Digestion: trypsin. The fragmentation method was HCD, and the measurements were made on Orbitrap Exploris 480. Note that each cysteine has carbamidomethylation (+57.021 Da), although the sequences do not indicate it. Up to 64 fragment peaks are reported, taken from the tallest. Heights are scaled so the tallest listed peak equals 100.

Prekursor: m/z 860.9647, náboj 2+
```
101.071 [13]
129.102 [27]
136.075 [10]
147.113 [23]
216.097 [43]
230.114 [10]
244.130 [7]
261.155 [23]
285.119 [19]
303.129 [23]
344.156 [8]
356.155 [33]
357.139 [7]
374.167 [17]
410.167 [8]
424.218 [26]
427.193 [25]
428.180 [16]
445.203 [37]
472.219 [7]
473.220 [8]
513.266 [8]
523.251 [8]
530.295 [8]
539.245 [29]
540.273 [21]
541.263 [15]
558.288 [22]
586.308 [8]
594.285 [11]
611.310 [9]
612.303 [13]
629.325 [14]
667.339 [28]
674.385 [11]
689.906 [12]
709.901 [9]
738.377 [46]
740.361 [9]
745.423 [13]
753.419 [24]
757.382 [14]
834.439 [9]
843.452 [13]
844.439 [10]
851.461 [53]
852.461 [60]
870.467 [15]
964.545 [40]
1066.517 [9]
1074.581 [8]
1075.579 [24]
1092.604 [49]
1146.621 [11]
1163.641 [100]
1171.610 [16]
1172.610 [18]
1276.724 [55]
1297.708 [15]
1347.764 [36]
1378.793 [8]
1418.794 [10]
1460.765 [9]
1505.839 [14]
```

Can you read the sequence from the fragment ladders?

The precursor, m/z 860.9647 with charge state 2+, has neutral mass 1719.915 Da.

From a start of water plus a proton (19.018), the y ions read from the C-terminal end:
y1 147.113: +128.095 = K
y2 261.155: +114.042 = N
y3 424.218: +163.063 = Y
y4 539.245: +115.027 = D
y5 667.339: +128.094 = K
y6 738.377: +71.038 = A
y7 851.461: +113.084 = L/I
y8 964.545: +113.084 = L/I
y9 1092.604: +128.059 = Q
y10 1163.641: +71.037 = A
y11 1276.724: +113.083 = L/I
y12 1347.764: +71.040 = A
y13 1418.794: +71.030 = A
y14 1505.839: +87.045 = S
How far from the last y ion to MH+? 215.08 = tentatively N + T, or Q + S, order unknown

b series read N-terminus first; origin at a proton (1.007):
b2 216.097: +215.090 = tentatively N + T, or Q + S, order unknown
b3 303.129: +87.032 = S
b4 374.167: +71.038 = A
b5 445.203: +71.036 = A
b6 558.288: +113.085 = L/I
b7 629.325: +71.037 = A
b8 757.382: +128.057 = Q
b9 870.467: +113.085 = L/I
b ion 1297.708: +427.241 = an unassigned stretch
b ion 1460.765: +163.057 = Y
The last b ion falls 242.15 short of MH+ minus water, which corresponds to tentatively E + L/I, or K + N, order unknown

So far the sequence reads {215.090}SAALAQLLAKDYNK, with masses in place of the unread parts. Read L as L or I.

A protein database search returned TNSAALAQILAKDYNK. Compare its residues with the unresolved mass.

TN accounts for the 215.090 gap (calc. 215.091).
The whole peptide comes to 1719.916 Da, against 1719.915 measured.

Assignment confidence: 0.99
Assignments: 147.11 [y1] | 261.16 [y2] | 424.22 [y3] | 539.25 [y4] | 667.34 [y5] | 738.38 [y6] | 851.46 [y7] | 964.55 [y8] | 1092.60 [y9] | 1163.64 [y10] | 1276.72 [y11] | 1347.76 [y12] | 674.39 [y12^2+] | 1418.79 [y13] | 709.90 [y13^2+] | 1505.84 [y14] | 753.42 [y14^2+] | 216.10 [b2] | 303.13 [b3] | 374.17 [b4] | 445.20 [b5] | 558.29 [b6] | 629.33 [b7] | 757.38 [b8] | 870.47 [b9] | 1297.71 [b13] | 1460.77 [b14] | 129.10 [y1-H2O] | 244.13 [y2-NH3] | 834.44 [y7-NH3] | 1075.58 [y9-NH3] | 1146.62 [y10-NH3] | 285.12 [b3-H2O] | 356.16 [b4-H2O] | 357.14 [b4-NH3] | 427.19 [b5-H2O] | 428.18 [b5-NH3] | 540.27 [b6-H2O] | 541.26 [b6-NH3] | 611.31 [b7-H2O] | 612.30 [b7-NH3] | 740.36 [b8-NH3] | 530.30 [a6] | 230.11 [SAA internal] | 344.16 [NSAA internal] | 101.07 [immonium Q] | 136.08 [immonium Y]